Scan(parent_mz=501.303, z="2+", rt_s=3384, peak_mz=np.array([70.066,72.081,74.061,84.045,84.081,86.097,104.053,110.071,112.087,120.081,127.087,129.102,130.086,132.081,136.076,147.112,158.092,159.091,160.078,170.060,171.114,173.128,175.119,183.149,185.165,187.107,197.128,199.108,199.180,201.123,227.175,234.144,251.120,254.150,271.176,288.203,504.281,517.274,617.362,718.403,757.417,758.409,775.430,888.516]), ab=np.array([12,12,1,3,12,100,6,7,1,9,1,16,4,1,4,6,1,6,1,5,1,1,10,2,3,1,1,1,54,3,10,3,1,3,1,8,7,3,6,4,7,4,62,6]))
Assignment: LIGTLSELR (99%)
Formula: C44H80N12O14
Theoretical neutral mass: 1000.5917 Da
Measured neutral mass: 1000.591 Da
Order not fixed by the main ion series: S6-E7
Assignments: 175.119 y1+ | 288.203 y2+ | 504.281 y4+ | 617.362 y5+ | 718.403 y6+ | 775.430 y7+ | 888.516 y8+ | 227.175 b2+ | 158.092 y1-NH3+ | 271.176 y2-NH3+ | 757.417 y7-H2O+ | 758.409 y7-NH3+ | 199.180 a2+ | 171.114 internal-IG | 173.128 internal-LS-CO | 201.123 internal-LS | 74.061 immonium T | 84.045 immonium E-H2O | 86.097 immonium L/I | 112.087 immonium R-NH3

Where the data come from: Material from Dreissena polymorpha was analysed. Protease used: trypsin. Instrument of acquisition: Q Exactive.